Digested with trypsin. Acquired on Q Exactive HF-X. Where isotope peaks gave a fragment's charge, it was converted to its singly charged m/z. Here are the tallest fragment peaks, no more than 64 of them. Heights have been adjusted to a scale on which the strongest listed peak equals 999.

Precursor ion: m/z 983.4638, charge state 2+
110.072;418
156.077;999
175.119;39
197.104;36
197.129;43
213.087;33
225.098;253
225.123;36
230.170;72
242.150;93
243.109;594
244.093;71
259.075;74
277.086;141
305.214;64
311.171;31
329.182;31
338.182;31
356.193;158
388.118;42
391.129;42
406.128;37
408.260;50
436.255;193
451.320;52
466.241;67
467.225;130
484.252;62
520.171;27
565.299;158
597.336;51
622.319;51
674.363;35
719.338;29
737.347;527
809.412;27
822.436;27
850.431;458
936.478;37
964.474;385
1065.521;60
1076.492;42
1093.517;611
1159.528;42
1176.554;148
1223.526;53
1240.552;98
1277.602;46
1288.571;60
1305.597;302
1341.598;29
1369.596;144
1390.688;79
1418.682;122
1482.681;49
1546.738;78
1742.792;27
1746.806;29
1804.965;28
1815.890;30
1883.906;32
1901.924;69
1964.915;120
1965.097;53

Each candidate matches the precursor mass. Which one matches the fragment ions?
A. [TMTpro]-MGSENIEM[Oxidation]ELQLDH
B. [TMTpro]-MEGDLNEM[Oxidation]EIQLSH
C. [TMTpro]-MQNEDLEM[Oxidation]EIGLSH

[TMTpro]-MEGDLNEM[Oxidation]EIQLSH, option B.

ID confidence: 99%
Annotation:
| m/z | ion |
|---|---|
| 156.077 | y1 |
| 243.109 | y2 |
| 356.193 | y3 |
| 484.252 | y4 |
| 597.336 | y5 |
| 436.255 | b1 |
| 565.299 | b2 |
| 622.319 | b3 |
| 737.347 | b4 |
| 850.431 | b5 |
| 964.474 | b6 |
| 1093.517 | b7 |
| 1240.552 | b8 |
| 1369.596 | b9 |
| 1482.681 | b10 |
| 225.098 | y2-H2O |
| 338.182 | y3-H2O |
| 466.241 | y4-H2O |
| 467.225 | y4-NH3 |
| 809.412 | y7-CH4SO |
| 719.338 | b4-H2O |
| 1076.492 | b7-NH3 |
| 1176.554 | b8-CH4SO |
| 1223.526 | b8-NH3 |
| 1305.597 | b9-CH4SO |
| 1418.682 | b10-CH4SO |
| 1546.738 | b11-CH4SO |
| 408.260 | a1 |
| 822.436 | a5 |
| 936.478 | a6 |
| 1065.521 | a7 |
| 1341.598 | a9 |
| 242.150 | internal-IQ |
| 244.093 | internal-NE |
| 259.075 | internal-EM[Oxidation]-H2O |
| 277.086 | internal-EM[Oxidation] |
| 311.171 | internal-QLS-H2O |
| 329.182 | internal-QLS |
| 388.118 | internal-EM[Oxidation]E-H2O |
| 391.129 | internal-NEM[Oxidation] |
| 406.128 | internal-EM[Oxidation]E |
| 520.171 | internal-NEM[Oxidation]E |
| 110.072 | immonium H |
| 305.214 | tag ion |